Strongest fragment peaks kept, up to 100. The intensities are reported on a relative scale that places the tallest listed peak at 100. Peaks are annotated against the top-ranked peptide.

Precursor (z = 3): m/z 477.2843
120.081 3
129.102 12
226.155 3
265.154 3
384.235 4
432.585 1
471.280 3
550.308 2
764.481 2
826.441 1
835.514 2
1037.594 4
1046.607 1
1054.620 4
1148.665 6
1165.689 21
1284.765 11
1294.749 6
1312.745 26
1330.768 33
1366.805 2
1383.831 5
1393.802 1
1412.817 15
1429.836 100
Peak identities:
120.081  imm. F
265.154  y2
384.235  b3
471.280  precursor-H2O+++
764.481  y6
835.514  y7
1037.594  b9
1046.607  y9
1148.665  b10-NH3
1165.689  b10
1284.765  a11
1294.749  b11-H2O
1312.745  b11
1429.836  precursor
Best hit: RLNPNASRKKFV (prob. 99%)
PTMs: none; Molecular formula: C63H108N22O16; Theoretical neutral mass: 1428.8314 Da; Share of listed intensity explained: 71%; Cleavages seen: 6 of 11; Protein: RNA-binding protein NOB1 (NOB1, Q9ULX3); Residues: 398-409; Taxon: Homo sapiens; Order taken from the database: R1-N3, P4-N5, S7-K9

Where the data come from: The material is from Homo sapiens. Detergent lysis, W6/32 anti-HLA class I immunoprecipitation, acid elution, reversed-phase prefractionation pooled into two fractions (odd/even), nano-UPLC-MS/MS on Orbitrap Fusion Lumos, unspecific cleavage, label-free. Conditions of this sample: strain: Jurkat; material: cells; health: T-cell acute lymphoblastic leukemia; treatment: lysis with Triton X-100; dose: 0.113% (w/v); detergent concentration: high relative to critical micelle concentration; extract: HLA class I immunoprecipitation (W6/32); fraction: pooled odd fractions. Keep in mind that nobody digested this sample with a protease before measuring it. MS/MS acquired on Orbitrap Fusion Lumos.